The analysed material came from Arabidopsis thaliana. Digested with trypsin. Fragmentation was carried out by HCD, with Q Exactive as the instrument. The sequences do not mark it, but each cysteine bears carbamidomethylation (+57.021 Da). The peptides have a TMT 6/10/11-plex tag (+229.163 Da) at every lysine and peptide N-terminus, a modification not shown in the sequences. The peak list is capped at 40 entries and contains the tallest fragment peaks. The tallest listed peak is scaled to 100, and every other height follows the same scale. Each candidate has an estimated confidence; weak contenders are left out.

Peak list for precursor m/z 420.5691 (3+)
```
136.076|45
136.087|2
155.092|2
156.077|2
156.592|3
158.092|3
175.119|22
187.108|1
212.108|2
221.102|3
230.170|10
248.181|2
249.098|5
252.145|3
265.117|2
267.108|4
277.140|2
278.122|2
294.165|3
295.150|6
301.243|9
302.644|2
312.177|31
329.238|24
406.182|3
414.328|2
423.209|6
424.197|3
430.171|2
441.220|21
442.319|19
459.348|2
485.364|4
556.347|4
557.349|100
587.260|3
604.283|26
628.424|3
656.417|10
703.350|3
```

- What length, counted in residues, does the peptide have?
  Peptide length = 8 residues.

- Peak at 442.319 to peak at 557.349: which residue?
  It works out to 115.030, which fits aspartate (D) (residue mass 115.027).

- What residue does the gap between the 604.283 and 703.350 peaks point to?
  The gap equals 99.067 and corresponds to valine (V), which has a residue mass of 99.068.

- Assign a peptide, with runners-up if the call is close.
    VLDVYEHR 99%

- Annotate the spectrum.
  557.349: b3
136.076: imm. Y
312.177: y2
604.283: y4
329.238: b1
175.119: y1
441.220: y3
442.319: b2
230.170: intact tag
656.417: b4
301.243: a1
423.209: y3-H2O
295.150: y2-NH3
249.098: int(EH-H2O)
267.108: int(EH)
158.092: y1-NH3
628.424: a4
424.197: y3-NH3
703.350: y5
156.592: y2 2+
294.165: y2-H2O
587.260: y4-NH3
212.108: y3-H2O 2+
302.644: y4 2+
414.328: a2
430.171: int(YEH)

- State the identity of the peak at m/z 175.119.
  Ion: y1. m/z: 175.119. Corresponds to the last residue (R), charge 1+.

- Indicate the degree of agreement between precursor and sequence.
  Against the calculated m/z of 420.5697, the error is -1.4 ppm.

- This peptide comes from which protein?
  Glutathione S-transferase F6 (GSTF6, P42760), residues 143 to 150; it is shared, with other genes numbering 1.